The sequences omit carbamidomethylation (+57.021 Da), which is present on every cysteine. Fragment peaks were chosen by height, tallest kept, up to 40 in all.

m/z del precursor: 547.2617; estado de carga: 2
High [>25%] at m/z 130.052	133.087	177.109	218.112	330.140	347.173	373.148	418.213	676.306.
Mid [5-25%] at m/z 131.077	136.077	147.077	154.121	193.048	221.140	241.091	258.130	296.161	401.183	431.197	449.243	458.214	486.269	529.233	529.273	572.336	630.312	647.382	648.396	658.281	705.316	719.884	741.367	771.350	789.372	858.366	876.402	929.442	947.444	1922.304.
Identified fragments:
147.077 → y1
218.112 → y2
347.173 → b3
418.213 → b4
676.306 → b6
789.372 → b7
876.402 → b8
947.444 → b9
130.052 → y1-NH3
330.140 → b3-NH3
401.183 → b4-NH3
529.233 → b5-H2O
658.281 → b6-H2O
929.442 → b9-H2O
Sequences that fit: {"QFAAEEISAQ": "confident"}
PTMs: none
Elemental formula: C47H72N12O18
Mass error: +0.1 ppm
Cleavages seen: 6 of 9
Measured neutral mass: 1092.509 Da

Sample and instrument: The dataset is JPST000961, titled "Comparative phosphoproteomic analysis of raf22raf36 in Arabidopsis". Source species: Arabidopsis thaliana. Digestion of the proteins employed trypsin. Analysis was carried out on TripleTOF 5600.